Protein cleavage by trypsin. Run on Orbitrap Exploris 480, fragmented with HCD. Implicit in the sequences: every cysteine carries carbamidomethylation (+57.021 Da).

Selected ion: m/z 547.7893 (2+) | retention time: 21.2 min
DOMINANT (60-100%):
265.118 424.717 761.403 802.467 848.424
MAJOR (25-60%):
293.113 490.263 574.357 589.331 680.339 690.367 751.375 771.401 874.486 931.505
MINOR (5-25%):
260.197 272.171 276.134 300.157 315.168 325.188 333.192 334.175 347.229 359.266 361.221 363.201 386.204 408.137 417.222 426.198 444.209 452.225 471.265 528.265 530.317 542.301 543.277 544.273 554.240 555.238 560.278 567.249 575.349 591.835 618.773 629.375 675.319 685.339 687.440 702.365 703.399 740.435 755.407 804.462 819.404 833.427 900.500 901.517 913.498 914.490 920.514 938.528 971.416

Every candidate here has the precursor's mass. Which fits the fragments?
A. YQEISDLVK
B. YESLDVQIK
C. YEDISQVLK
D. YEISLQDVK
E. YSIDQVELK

Candidate C: YEDISQVLK. Matched fragment ions of the b and y series: 2 for A, 4 for B, 8 for C, 3 for D and 2 for E.

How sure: 99%
Marked peaks:
y2	260.197
a2	265.118
b2	293.113
internal-SQV	315.168
y3	359.266
b3	408.137
internal-DISQ	444.209
y5	574.357
y6	687.440
y7	802.467
y8-H2O	913.498
y8-NH3	914.490
y8	931.505